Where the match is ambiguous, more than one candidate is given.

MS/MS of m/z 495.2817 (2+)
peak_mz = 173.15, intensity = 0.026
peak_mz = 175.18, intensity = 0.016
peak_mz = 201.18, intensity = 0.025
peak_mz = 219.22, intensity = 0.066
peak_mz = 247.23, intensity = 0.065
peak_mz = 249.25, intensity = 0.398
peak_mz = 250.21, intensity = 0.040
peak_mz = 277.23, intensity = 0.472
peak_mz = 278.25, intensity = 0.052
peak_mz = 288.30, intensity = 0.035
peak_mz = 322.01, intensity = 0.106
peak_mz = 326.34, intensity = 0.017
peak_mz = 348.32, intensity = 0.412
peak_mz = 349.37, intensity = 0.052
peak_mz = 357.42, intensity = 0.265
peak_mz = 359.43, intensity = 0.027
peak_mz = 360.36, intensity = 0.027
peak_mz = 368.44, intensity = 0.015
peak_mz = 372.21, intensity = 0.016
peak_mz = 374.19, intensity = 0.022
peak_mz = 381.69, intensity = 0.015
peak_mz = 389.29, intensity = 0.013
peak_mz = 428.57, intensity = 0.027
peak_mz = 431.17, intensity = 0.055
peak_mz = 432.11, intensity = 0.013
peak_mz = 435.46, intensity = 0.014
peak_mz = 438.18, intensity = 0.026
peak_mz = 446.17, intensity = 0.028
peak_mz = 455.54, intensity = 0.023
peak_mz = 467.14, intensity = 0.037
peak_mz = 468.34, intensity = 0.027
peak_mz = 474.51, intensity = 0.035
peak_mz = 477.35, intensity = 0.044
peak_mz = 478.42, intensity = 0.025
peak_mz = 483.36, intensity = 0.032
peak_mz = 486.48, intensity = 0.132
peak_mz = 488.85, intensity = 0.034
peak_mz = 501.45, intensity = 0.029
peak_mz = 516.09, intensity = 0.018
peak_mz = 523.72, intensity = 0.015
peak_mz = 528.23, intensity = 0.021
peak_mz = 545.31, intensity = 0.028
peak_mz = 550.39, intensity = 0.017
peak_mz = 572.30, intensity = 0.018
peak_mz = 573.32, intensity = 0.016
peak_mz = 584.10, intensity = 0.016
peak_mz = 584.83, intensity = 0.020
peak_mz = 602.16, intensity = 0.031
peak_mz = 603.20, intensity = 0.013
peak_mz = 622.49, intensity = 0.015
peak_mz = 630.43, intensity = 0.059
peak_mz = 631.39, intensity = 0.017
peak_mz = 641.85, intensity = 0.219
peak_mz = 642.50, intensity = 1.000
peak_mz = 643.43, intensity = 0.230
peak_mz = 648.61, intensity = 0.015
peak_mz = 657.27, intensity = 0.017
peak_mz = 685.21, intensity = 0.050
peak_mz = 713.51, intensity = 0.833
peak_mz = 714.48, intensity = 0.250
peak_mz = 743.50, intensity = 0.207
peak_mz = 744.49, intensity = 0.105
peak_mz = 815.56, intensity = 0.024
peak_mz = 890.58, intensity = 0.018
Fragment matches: {"175.18": "y1", "359.43": "y3", "545.31": "y4", "642.50": "y5", "322.01": "y5++", "713.51": "y6", "357.42": "y6++", "277.23": "b2", "348.32": "b3", "744.49": "b6", "815.56": "b7", "249.25": "a2", "486.48": "p-H2O++", "643.43": "y5 isotope", "714.48": "y6 isotope"}
Proposed peptides:
1. YLAPWLAR (secure)
Modifications: none; Chemical formula: C49H72N12O10; Precursor mass error: -0.6 ppm; Stretches of unproven order: Y1-L2

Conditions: The study's record names Bathymodiolus thermophilus and Bathymodiolus azoricus. Proteins were cut into peptides with trypsin. Fragment tolerance: 0.5 m/z.